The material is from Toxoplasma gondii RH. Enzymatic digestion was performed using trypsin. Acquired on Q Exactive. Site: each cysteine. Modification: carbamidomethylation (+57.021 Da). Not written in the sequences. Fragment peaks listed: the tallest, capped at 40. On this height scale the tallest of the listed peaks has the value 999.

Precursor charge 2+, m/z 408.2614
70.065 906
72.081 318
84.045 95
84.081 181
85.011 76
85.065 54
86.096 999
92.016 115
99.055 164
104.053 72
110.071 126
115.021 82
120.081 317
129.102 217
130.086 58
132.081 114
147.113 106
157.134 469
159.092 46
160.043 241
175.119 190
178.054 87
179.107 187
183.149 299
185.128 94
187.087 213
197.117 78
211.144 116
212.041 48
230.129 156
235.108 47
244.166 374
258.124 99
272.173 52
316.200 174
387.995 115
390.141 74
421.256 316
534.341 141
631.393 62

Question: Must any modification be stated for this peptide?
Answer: No modification to report.

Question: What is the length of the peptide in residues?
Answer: 7 residues.

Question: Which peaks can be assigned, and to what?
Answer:
y1 +R: 175.119
y3 +FV: 421.256
y4 +L: 534.341
y5 +P: 631.393
y5^2: 316.200
b2 +AL: 185.128
a2: 157.134
internal LP-28: 183.149
internal LP: 211.144
imm P: 70.065
imm V: 72.081
imm L/I: 86.096
imm F: 120.081

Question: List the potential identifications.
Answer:
* ALPLFVR, probability 0.95

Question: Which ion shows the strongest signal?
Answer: The peak at m/z 86.096 is the ion imm L/I, which here means the immonium ion of leucine or isoleucine.

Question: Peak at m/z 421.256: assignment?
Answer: m/z 421.256 is labelled y3, which refers to the last 3 residues (FVR), charge 1+.